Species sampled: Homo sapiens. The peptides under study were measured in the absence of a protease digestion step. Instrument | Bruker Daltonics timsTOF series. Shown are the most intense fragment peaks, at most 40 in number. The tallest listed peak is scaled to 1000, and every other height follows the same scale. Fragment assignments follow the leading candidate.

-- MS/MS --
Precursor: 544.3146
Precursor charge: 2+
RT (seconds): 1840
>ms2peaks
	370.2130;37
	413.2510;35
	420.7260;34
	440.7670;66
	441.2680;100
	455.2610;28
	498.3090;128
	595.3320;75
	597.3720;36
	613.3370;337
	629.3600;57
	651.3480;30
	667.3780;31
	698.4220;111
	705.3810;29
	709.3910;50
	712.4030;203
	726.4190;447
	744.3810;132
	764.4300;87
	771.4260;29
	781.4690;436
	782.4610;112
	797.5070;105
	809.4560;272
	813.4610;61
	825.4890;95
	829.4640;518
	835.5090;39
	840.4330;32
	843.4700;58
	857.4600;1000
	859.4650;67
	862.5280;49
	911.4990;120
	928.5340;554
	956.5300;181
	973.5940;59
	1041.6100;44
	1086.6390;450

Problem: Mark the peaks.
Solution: 973.59 [y8], 370.21 [b3 +NRV], 498.31 [b4 +K], 613.34 [b5 +D], 726.42 [b6 +L], 857.46 [b7 +M], 956.53 [b8 +V], 595.33 [b5-18], 709.39 [b6-17], 840.43 [b7-17], 420.73 [b7-17^2], 698.42 [a6], 829.46 [a7], 928.53 [a8]

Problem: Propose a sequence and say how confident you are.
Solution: NRVKDLMVI (prob. 0.99)